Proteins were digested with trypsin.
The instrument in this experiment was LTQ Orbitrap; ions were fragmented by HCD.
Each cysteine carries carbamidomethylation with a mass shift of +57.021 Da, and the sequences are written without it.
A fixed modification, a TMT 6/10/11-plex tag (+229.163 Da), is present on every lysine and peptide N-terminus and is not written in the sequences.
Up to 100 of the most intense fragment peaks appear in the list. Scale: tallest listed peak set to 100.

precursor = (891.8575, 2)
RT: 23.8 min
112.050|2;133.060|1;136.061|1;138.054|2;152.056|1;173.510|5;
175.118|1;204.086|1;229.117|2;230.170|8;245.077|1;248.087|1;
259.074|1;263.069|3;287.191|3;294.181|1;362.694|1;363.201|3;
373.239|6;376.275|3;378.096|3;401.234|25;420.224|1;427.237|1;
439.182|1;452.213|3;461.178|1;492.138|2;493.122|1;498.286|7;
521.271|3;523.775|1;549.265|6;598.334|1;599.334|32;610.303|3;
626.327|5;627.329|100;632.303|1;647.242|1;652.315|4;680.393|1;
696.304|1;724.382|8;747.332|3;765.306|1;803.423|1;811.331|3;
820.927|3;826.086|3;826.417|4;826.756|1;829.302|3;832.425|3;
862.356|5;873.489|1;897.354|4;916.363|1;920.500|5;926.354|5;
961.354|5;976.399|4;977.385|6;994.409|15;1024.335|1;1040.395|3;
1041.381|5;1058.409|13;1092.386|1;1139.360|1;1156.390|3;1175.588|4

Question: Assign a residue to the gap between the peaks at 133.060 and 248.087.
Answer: The gap comes to 115.027. The residue that fits is aspartate (D), residue mass 115.027.

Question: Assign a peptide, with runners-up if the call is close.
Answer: GNPEPPVS(ph)GEM(ox)DDN - 99%

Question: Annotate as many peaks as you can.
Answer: y1 133.060 | cleaved tag 230.170 | y2 248.087 | internal M(ox)D 263.069 | b1 287.191 | internal PPV 294.181 | a2 373.239 | internal M(ox)DD 378.096 | b2 401.234 | internal PPVS(ph) 461.178 | y4-H2O 492.138 | y4-NH3 493.122 | b3 498.286 | a4 599.334 | b4-NH3 610.303 | b4 627.329 | internal PPVS(ph)GE 647.242 | b5 724.382 | b6-H2O 803.423 | b7 920.500 | y9-H3PO4 961.354 | y10-H3PO4 1058.409 | y10-CH4SO 1092.386 | y10-NH3 1139.360 | y10 1156.390 | b10-H3PO4 1175.588

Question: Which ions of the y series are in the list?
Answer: y1, y2 and y10.